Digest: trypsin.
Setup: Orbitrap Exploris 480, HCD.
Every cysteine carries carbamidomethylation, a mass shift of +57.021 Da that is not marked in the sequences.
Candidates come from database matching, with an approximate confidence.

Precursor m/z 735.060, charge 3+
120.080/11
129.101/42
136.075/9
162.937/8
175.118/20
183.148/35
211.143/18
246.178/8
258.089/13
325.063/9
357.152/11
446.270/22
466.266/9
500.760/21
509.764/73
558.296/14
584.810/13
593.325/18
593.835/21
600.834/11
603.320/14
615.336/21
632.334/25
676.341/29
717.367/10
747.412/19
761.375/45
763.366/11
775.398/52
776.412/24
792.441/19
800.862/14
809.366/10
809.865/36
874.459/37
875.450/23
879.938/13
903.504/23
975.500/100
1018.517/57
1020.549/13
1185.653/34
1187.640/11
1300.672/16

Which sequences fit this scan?
1. RYEAGVVKDPITIEADATVR, probability 0.99

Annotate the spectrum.
m/z 975.50: y9
m/z 509.76: b9^2
m/z 1018.52: b9
m/z 775.40: b7
m/z 761.38: y7
m/z 874.46: y8
m/z 183.15: PI-28 internal
m/z 1185.65: y11
m/z 676.34: b6
m/z 632.33: y6
m/z 903.50: b8
m/z 446.27: y4
m/z 500.76: b9-18^2
m/z 175.12: y1
m/z 747.41: a7
m/z 593.33: y11^2
m/z 211.14: PI internal
m/z 1300.67: y12
m/z 558.30: b10^2
m/z 584.81: y11-17^2
m/z 136.08: imm Y

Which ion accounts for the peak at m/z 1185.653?
For m/z 1185.653, the assignment is y11: the last 11 residues (PITIEADATVR), charge 1+.

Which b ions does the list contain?
b6, b7, b8, b9 and b10.